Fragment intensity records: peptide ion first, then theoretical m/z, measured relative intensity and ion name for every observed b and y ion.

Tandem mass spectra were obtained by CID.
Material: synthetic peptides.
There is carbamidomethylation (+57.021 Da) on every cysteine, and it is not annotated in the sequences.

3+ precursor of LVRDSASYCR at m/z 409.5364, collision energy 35
175.119,111 (y1)
185.134,175 (b3^2)
213.160,95 (b2)
242.648,63 (b4^2)
249.610,206 (y3^2)
286.164,63 (b5^2)
293.126,603 (y4^2)
321.682,333 (b6^2)
328.645,63 (y5^2)
335.150,476 (y2)
365.198,270 (b7^2)
369.261,48 (b3)
372.161,32 (y6^2)
446.730,48 (b8^2)
484.288,143 (b4)
498.213,984 (y3)
507.725,413 (y8^2)
526.745,48 (b9^2)
557.259,159 (y9^2)
571.320,111 (b5)
585.245,1000 (y4)
642.357,444 (b6)
656.282,32 (y5)
729.389,95 (b7)

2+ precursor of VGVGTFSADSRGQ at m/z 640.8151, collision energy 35
204.098,16 (y2)
256.166,66 (b3)
313.187,49 (b4)
360.199,82 (y3)
360.667,33 (y7^2)
414.235,82 (b5)
434.201,33 (y8^2)
447.231,459 (y4)
484.725,33 (y9^2)
513.236,82 (y10^2)
539.270,82 (b11^2)
561.303,148 (b6)
562.258,705 (y5)
567.781,131 (b12^2)
591.281,197 (y12^2)
633.295,853 (y6)
719.372,49 (b8)
720.327,1000 (y7)
834.399,213 (b9)
867.396,590 (y8)
921.431,66 (b10)
968.443,197 (y9)
1025.465,410 (y10)
1077.532,115 (b11)
1134.554,66 (b12)

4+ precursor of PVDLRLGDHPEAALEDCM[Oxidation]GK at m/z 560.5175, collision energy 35
197.128,20 (b2)
204.134,20 (y2)
256.104,10 (y4^2)
312.155,210 (b3)
313.617,50 (y5^2)
351.170,30 (y3)
378.139,20 (y6^2)
410.547,270 (b11^3)
425.239,10 (b4)
433.740,10 (b8^2)
434.681,420 (y7^2)
457.905,520 (b13^3)
470.199,20 (y8^2)
495.600,130 (b14^3)
502.270,370 (b9^2)
505.718,10 (y9^2)
511.200,100 (y4)
515.882,30 (y14^3)
538.614,180 (b15^3)
576.957,30 (b16^3)
615.317,80 (b11^2)
618.765,270 (y11^2)
626.227,300 (y5)
643.305,1000 (y17^3)
650.836,150 (b12^2)
679.312,20 (b18^3)
681.647,250 (y18^3)
686.354,520 (b13^2)
687.295,650 (y12^2)
694.425,10 (b6)
698.319,10 (b19^3)
714.670,120 (y19^3)
742.896,410 (b14^2)
744.808,10 (y13^2)
755.270,320 (y6)
773.319,40 (y14^2)
807.418,100 (b15^2)
864.931,30 (b16^2)
866.473,50 (b8)
868.354,100 (y7)
939.391,50 (y8)
1003.532,20 (b9)
1010.428,70 (y9)

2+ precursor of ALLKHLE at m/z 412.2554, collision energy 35
148.060,190 (y1)
185.128,290 (b2)
261.145,270 (y2)
282.187,30 (b5^2)
298.213,50 (b3)
320.195,400 (y5^2)
338.729,190 (b6^2)
376.737,340 (y6^2)
398.203,180 (y3)
426.307,20 (b4)
526.298,310 (y4)
563.366,260 (b5)
639.382,1000 (y5)
676.450,290 (b6)
752.466,20 (y6)